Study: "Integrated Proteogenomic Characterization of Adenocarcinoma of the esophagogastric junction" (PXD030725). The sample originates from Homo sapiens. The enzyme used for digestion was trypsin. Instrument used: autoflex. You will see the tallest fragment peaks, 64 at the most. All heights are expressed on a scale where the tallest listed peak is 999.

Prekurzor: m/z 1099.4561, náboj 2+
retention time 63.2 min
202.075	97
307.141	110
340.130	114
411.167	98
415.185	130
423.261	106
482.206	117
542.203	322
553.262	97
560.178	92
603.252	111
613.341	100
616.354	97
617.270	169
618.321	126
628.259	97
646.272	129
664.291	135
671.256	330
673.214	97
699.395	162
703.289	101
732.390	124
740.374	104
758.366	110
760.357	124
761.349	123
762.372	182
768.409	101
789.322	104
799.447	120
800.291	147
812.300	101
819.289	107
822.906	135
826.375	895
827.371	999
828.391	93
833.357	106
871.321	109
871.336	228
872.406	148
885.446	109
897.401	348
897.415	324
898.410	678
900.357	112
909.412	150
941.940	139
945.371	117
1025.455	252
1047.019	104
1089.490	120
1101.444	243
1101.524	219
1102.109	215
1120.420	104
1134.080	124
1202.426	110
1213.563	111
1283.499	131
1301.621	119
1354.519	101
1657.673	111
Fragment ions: y7 826.375, b6 671.256, y8 897.415, b5 542.203, b8 871.336, b7 800.291, y12^2 664.291, b3 340.130, y2 307.141, b11 1202.426, b13-18 1354.519, b4 411.167
Proposed sequence: C[+39.9949]PVAMEEADDTVAPSSTFC[+57.0215]K
Confidence: more likely than not, 70%